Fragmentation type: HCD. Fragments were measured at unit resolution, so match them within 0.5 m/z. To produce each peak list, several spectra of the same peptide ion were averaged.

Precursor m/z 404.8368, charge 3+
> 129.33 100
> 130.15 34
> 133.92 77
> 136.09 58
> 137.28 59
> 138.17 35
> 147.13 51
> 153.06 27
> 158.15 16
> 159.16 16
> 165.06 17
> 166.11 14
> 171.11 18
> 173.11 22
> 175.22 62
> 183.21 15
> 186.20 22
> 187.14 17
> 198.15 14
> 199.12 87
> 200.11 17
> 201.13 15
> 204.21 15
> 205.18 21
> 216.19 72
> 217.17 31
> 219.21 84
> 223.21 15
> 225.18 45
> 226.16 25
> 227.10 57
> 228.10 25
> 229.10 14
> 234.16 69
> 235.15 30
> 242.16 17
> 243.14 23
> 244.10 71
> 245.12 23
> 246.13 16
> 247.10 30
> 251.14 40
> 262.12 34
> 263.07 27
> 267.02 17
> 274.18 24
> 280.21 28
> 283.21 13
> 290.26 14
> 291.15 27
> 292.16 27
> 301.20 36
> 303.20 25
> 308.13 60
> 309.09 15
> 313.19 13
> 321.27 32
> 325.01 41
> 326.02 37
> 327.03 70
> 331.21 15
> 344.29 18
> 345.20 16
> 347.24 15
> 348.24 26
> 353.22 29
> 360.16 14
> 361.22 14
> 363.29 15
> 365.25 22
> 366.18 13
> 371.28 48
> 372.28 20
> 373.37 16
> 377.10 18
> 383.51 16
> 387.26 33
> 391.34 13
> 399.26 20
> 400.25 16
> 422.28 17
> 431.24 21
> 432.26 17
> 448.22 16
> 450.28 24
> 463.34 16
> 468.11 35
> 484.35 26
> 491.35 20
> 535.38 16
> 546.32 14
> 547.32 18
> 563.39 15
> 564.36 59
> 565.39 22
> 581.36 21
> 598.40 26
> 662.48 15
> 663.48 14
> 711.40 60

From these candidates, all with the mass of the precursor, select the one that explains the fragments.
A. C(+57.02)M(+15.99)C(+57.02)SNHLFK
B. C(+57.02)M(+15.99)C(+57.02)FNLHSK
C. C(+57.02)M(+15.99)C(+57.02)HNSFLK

Option B, C(+57.02)M(+15.99)C(+57.02)FNLHSK. b and y ion matches: 5 for A, 10 for B and 8 for C.

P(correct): 99%
Peak assignments:
147.13 y1
234.16 y2
308.13 b2 or b4 2+
353.22 y3-H2O
365.25 b5 2+
371.28 y3
468.11 b3
484.35 y4
598.40 y5